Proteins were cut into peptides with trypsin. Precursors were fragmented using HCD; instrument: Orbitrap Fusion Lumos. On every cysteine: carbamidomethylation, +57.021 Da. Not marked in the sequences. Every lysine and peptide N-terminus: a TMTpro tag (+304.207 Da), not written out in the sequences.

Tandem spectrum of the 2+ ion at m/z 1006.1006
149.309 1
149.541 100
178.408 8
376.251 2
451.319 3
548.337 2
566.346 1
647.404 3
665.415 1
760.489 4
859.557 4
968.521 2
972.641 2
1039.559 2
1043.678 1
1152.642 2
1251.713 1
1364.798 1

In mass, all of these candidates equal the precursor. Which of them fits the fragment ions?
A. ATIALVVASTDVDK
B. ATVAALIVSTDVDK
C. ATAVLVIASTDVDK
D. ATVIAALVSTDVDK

C: ATAVLVIASTDVDK.

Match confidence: 99%
Peaks accounted for:
376.25 b1+
451.32 y1+
548.34 b3+
566.35 y2+
647.40 b4+
665.42 y3+
760.49 b5+
859.56 b6+
968.52 y6+
972.64 b7+
1039.56 y7+
1043.68 b8+
1152.64 y8+
1251.71 y9+
1364.80 y10+